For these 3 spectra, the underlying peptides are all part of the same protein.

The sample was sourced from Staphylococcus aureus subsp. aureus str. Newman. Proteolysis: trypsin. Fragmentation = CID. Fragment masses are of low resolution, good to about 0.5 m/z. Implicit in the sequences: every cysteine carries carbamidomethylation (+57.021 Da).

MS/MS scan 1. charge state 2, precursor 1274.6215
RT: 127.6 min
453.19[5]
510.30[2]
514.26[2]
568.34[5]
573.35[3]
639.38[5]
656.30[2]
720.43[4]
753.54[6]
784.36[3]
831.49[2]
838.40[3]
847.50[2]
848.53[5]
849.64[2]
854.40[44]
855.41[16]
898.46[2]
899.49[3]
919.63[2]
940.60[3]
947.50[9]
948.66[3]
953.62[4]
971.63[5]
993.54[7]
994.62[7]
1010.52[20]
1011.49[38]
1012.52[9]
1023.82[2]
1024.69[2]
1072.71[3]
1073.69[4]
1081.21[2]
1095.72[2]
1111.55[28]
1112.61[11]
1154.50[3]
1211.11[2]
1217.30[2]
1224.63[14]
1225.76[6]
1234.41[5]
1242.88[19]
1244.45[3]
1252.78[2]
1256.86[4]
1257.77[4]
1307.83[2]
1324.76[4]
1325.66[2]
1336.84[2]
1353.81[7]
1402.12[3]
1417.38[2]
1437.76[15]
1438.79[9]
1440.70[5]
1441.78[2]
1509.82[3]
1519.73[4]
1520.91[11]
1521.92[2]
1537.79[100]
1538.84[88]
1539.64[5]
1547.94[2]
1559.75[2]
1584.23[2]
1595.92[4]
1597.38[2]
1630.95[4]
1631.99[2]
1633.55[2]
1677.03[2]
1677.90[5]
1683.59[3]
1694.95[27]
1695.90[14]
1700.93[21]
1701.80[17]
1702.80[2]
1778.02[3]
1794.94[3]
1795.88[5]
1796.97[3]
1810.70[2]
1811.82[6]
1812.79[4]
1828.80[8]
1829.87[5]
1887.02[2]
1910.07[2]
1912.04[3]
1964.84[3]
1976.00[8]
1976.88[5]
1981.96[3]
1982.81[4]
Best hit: AGLFLAM(+15.99)QYPSEITGVTNADFMR [high]
Explained peaks: {"453.19": "y3+", "568.34": "y4+", "573.35": "b6+", "639.38": "y5+", "720.43": "b7+", "831.49": "b8-NH3+", "848.53": "b8+", "849.64": "b8+ isotope", "854.40": "y7+", "855.41": "y7+ isotope", "953.62": "y8+", "1010.52": "y9+", "1011.49": "b9+", "1012.52": "b9+ isotope", "1111.55": "y10+", "1112.61": "y10+ isotope", "1224.63": "y11+", "1225.76": "y11+ isotope", "1324.76": "b12+", "1325.66": "b12+ isotope", "1353.81": "y12+", "1437.76": "b13+", "1438.79": "b13+ isotope", "1440.70": "y13+", "1441.78": "y13+ isotope", "1519.73": "y14-H2O+", "1520.91": "b14-H2O+", "1537.79": "y14+", "1595.92": "b15+", "1677.90": "b16-NH3+", "1694.95": "b16+", "1695.90": "b16+ isotope", "1700.93": "y15+", "1701.80": "y15+ isotope", "1778.02": "b17-H2O+", "1795.88": "b17+", "1796.97": "b17+ isotope", "1811.82": "y16-NH3+", "1812.79": "y16-NH3+ isotope", "1828.80": "y16+", "1829.87": "y16+ isotope", "1910.07": "b18+", "1976.00": "y17+", "1976.88": "y17+ isotope"}

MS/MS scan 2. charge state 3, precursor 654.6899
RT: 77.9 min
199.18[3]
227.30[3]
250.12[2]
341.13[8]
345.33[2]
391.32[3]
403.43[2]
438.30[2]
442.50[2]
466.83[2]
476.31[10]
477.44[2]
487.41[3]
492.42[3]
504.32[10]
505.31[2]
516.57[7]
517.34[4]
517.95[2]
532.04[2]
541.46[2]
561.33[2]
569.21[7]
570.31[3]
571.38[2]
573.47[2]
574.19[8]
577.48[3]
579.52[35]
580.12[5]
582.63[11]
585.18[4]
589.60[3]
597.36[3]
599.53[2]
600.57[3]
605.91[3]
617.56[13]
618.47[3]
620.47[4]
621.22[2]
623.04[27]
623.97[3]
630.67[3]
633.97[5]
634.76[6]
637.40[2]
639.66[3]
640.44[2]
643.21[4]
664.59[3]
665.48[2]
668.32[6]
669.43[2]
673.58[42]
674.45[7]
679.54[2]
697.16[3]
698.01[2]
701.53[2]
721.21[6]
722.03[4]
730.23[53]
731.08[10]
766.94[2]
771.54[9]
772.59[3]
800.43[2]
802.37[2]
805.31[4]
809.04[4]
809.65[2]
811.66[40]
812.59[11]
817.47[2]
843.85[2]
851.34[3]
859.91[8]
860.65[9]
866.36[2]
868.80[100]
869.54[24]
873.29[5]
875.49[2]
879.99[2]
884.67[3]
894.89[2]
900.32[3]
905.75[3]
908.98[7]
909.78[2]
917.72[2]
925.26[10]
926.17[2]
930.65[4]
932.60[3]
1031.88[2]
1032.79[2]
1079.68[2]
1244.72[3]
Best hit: LLNYITPDKVHVMYAGK [very high]
Explained peaks: {"199.18": "a2+", "227.30": "b2+", "341.13": "b3+", "476.31": "a4+", "504.32": "b4+", "505.31": "b4+ isotope", "569.21": "y5+", "570.31": "y5+ isotope", "579.52": "b10++ or y15+++", "623.04": "y11++", "668.32": "y6+", "669.43": "y6+ isotope", "673.58": "y12++", "730.23": "y13++", "805.31": "y7+", "811.66": "y14++", "859.91": "y15-NH3++ or y15-H2O++", "868.80": "y15++", "925.26": "y16++", "930.65": "b8+", "1244.72": "y11+"}

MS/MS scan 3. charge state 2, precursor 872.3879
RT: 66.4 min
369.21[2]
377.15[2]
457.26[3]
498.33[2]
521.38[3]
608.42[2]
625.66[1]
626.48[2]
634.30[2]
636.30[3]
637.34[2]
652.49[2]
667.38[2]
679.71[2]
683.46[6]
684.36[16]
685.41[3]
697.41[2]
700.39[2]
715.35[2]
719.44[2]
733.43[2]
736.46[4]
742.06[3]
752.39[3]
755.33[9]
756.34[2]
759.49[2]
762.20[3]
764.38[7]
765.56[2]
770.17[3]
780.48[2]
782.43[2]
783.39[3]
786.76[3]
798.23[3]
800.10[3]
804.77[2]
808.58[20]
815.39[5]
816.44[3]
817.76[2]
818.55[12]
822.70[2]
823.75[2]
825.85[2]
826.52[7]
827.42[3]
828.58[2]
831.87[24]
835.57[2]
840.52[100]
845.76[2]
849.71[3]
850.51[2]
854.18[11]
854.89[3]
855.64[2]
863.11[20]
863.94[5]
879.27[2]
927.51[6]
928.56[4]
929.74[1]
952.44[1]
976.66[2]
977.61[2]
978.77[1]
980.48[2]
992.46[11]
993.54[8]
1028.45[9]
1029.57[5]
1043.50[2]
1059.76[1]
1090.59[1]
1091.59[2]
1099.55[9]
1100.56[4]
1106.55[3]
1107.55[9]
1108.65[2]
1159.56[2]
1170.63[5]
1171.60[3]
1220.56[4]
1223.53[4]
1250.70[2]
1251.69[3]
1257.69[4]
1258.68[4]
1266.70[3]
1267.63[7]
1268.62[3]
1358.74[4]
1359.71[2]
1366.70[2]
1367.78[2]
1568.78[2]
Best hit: NM(+15.99)DFLDIDKDM(+15.99)AQR [very high]
Explained peaks: {"521.38": "y4+", "636.30": "y5+", "684.36": "y11++", "752.39": "b6+", "764.38": "y6+", "765.56": "y6+ isotope", "815.39": "y13++", "863.11": "p-H2O++", "992.46": "y8+", "993.54": "y8+ isotope", "1091.59": "b9-NH3+", "1107.55": "y9+", "1220.56": "y10+", "1223.53": "b10+", "1367.78": "y11+"}

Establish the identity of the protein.
FeS assembly ATPase SufC (sufC, A0A0H3K7Q2).

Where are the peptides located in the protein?
AGLFLAMQYPSEITGVTNADFMR (81-103), NMDFLDIDKDMAQR (128-141), LLNYITPDKVHVMYAGK (208-224).

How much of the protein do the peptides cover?
54 of 253 amino acid residues (21%).